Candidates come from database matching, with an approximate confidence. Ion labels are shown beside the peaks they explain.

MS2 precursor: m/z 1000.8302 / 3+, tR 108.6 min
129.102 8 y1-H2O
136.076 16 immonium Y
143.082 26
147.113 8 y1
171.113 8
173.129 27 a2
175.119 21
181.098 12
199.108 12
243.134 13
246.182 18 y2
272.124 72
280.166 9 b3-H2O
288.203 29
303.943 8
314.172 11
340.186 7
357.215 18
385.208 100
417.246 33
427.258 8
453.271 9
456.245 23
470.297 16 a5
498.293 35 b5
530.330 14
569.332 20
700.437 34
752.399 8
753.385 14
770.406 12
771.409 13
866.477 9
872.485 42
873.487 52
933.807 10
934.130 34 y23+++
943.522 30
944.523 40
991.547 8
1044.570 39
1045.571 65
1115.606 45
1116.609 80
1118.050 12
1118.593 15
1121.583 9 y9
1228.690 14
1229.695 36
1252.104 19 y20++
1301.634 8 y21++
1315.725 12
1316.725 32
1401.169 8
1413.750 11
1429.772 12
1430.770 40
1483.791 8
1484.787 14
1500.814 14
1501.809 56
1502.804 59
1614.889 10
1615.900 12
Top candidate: SIPTVNENLEN[Deamidated]YYLEVNELEKFDVK (20%); alternatively SIPTVNEN[Deamidated]LENYYLEVNELEKFDVK (20%); alternatively SIPTVN[Deamidated]ENLENYYLEVNELEKFDVK (15%)
These differ only in where the modification sits.
Observed mass: 2999.469 Da

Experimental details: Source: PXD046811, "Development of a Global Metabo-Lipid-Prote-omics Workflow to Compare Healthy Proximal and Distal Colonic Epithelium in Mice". Source organism: Mus musculus. Experimental condition: genotype: wild type; health: healthy. The digest was prepared with trypsin. These are HCD spectra acquired on Q Exactive HF-X.